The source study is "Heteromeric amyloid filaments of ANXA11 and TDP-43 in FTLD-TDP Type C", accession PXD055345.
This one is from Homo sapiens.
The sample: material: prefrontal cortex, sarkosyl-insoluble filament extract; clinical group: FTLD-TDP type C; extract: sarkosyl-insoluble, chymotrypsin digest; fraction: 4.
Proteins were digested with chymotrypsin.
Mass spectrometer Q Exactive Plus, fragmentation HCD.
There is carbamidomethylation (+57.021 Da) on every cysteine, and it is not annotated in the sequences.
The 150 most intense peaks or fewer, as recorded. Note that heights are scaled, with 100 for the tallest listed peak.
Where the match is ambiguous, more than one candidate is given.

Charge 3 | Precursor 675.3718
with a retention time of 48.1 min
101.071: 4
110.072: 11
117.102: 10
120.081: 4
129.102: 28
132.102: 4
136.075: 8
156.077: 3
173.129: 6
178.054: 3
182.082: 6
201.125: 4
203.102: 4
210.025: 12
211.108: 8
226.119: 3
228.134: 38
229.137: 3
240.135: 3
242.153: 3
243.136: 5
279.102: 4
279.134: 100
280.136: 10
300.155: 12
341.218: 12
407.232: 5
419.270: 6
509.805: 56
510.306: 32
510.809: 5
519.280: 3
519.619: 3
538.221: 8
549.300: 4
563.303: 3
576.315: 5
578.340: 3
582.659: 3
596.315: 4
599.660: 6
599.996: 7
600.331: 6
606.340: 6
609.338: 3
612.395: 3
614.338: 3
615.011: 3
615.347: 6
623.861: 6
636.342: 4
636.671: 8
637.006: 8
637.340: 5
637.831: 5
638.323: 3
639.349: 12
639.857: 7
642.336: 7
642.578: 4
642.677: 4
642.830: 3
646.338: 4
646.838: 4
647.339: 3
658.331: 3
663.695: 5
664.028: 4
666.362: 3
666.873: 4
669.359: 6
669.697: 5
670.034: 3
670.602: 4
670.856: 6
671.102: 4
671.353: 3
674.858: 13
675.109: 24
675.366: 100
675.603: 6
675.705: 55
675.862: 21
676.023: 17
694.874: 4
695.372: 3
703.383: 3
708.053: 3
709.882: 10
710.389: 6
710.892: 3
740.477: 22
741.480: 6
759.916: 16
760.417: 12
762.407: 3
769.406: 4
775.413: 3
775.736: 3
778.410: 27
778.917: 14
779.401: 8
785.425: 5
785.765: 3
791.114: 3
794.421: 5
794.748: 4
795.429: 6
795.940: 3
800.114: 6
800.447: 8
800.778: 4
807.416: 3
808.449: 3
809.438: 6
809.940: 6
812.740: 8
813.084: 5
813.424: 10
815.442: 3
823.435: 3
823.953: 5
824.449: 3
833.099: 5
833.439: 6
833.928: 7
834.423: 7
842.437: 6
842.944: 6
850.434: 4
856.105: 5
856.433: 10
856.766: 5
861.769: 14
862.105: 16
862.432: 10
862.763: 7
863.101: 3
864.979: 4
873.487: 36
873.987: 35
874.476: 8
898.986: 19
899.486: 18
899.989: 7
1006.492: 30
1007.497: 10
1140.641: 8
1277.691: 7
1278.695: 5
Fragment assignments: immonium Q at 101.07 | immonium H at 110.07 | immonium Y at 136.08 | y1 at 182.08 | b2-NH3 at 211.11 | b2 at 228.13 | b2 isotope at 229.14 | y2 at 279.13 | y2 isotope at 280.14 | b3 at 341.22 | y3 at 407.23 | y8^2+ at 509.81 | y8^2+ isotope at 510.31 | y8^2+ 2nd isotope at 510.81 | a5 at 578.34 | y15^3+ at 599.66 | y15^3+ isotope at 600.00 | y15^3+ 2nd isotope at 600.33 | b5 at 606.34 | y10-NH3^2+ at 615.35 | y10^2+ at 623.86 | b6-NH3 at 646.34 | b6-NH3 isotope at 647.34 | parent-H2O^3+ at 669.36 | parent-H2O^3+ isotope at 669.70 | parent-H2O^3+ 2nd isotope at 670.03 | parent^3+ at 675.37 | parent^3+ isotope at 675.71 | y12^2+ at 709.88 | y12^2+ isotope at 710.39 | y12^2+ 2nd isotope at 710.89 | y13-H2O^2+ at 769.41 | y13^2+ at 778.41 | y13^2+ isotope at 778.92 | b14^2+ at 809.44 | b14^2+ isotope at 809.94 | y14-NH3^2+ at 833.93 | y14-NH3^2+ isotope at 834.42 | y14^2+ at 842.44 | y14^2+ isotope at 842.94 | b15-NH3^2+ at 864.98 | b15^2+ at 873.49 | b15^2+ isotope at 873.99 | y15^2+ at 898.99 | y15^2+ isotope at 899.49 | y15^2+ 2nd isotope at 899.99 | b9 at 1006.49 | b9 isotope at 1007.50
Candidates:
1. VQLQHGDIDKRVEVKPY (90%)
Monoisotopic mass: 2023.0851 Da
Error: +4.2 ppm
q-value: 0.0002